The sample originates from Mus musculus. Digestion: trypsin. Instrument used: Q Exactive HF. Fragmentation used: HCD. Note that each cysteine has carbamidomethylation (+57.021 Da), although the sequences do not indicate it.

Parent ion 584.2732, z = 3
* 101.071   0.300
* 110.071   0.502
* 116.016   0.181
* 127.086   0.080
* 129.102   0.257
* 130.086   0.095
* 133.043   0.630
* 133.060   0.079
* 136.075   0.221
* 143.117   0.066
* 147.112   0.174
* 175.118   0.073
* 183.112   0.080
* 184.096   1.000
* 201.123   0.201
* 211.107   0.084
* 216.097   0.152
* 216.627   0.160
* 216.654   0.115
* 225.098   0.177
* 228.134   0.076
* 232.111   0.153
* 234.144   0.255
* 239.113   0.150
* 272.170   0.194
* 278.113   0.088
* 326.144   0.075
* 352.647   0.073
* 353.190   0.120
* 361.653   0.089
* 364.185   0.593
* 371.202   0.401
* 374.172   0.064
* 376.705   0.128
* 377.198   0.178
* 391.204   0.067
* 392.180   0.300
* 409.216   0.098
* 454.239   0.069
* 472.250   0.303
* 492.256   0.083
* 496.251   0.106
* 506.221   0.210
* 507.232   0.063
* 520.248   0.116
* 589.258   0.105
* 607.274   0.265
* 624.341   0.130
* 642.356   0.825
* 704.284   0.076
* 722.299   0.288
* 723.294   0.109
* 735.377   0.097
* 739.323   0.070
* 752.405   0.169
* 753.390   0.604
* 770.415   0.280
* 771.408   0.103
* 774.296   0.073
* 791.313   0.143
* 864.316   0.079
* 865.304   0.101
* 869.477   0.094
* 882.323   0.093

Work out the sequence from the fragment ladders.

With a charge of 3+, the precursor at m/z 584.2732 amounts to 1749.798 Da as a neutral molecule.

y series, C-terminal end first, starting from the mass of water plus a proton (19.018):
y1 147.112: +128.094 = K
y2 234.144: +87.032 = S
y3 371.202: +137.058 = H
y4 472.250: +101.048 = T
y6 642.356: +170.106 = a gap that could be A + V, or G + L/I
y7 770.415: +128.059 = Q
y8 869.477: +99.062 = V
What is left from the last y ion to MH+: 881.33 = residues left unassigned

b series, read from the N-terminus, starting from a proton (1.007):
b(n) 392.180: +391.173 = residues left unassigned
b(n) 506.221: +114.041 = N
b(n) 607.274: +101.053 = T
b(n) 722.299: +115.025 = D
b(n) 882.323: +160.024 = C(+57.02)

Sequence with mass gaps: {391.173}NTDCVQ{170.106}THSK.

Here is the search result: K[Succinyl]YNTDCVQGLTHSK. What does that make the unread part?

K[Succinyl]Y weighs 391.174, for the gap of 391.173.
GL weighs 170.106, for the gap of 170.106.
Peptide mass: 1749.799 Da (calculated).

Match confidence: firm
Peak labels: Q immonium = 101.071 | H immonium = 110.071 | y1-H2O = 129.102 | y1-NH3 = 130.086 | C(cam) immonium = 133.043 | Y immonium = 136.075 | y1 = 147.112 | a1 = 201.123 | NT internal = 216.097 | HS internal = 225.098 | VQ internal = 228.134 | y2 = 234.144 | TH internal = 239.113 | YN internal = 278.113 | THS internal = 326.144 | b5-H2O²⁺ = 352.647 | y3-H2O = 353.190 | b5²⁺ = 361.653 | a2 = 364.185 | y3 = 371.202 | b2-H2O = 374.172 | y7-H2O²⁺ = 376.705 | y7-NH3²⁺ = 377.198 | b2 = 392.180 | GLTH internal = 409.216 | y4-H2O = 454.239 | y4 = 472.250 | b3 = 506.221 | b4-H2O = 589.258 | b4 = 607.274 | y6-H2O = 624.341 | y6 = 642.356 | b5-H2O = 704.284 | b5 = 722.299 | y7-H2O = 752.405 | y7-NH3 = 753.390 | y7 = 770.415 | b6-H2O = 864.316 | b6-NH3 = 865.304 | y8 = 869.477 | b6 = 882.323